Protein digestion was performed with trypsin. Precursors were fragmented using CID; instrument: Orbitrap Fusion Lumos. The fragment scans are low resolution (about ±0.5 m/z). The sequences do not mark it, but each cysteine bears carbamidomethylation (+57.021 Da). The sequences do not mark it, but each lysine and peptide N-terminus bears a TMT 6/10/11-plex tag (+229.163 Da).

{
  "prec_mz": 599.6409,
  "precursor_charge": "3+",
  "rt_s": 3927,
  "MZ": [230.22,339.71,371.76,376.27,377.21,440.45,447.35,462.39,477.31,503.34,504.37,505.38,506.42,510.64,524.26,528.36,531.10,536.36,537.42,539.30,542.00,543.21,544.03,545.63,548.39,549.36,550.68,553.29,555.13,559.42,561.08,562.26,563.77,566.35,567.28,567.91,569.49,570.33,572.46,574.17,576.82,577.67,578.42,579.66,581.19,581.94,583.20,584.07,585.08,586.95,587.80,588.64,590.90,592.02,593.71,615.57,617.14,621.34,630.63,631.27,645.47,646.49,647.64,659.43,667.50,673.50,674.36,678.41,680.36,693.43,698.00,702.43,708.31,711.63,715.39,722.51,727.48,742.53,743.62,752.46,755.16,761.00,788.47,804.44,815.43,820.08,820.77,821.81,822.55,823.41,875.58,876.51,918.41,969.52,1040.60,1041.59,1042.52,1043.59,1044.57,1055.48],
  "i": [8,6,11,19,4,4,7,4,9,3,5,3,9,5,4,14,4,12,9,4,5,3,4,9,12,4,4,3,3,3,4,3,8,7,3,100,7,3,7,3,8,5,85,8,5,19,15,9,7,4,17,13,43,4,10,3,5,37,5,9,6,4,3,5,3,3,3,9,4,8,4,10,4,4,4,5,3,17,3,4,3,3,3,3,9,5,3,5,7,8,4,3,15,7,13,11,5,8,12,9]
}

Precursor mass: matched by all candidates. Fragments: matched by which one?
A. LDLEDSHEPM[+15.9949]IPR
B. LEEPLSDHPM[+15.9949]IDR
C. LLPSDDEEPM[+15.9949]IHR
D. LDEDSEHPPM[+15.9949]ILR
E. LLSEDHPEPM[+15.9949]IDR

D, namely LDEDSEHPPM[+15.9949]ILR. b and y ions that find a matching peak: 4 for A, 4 for B, 6 for C, 14 for D and 7 for E.

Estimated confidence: 95%
Assignments:
548.39  y4+
645.47  y5+
742.53  y6+
371.76  y6++
702.43  b4+
918.41  b6+
1055.48  b7+
528.36  b7++
567.91  b8-H2O++
559.42  a3+
593.71  precursor-H2O+++
549.36  y4+ isotope
743.62  y6+ isotope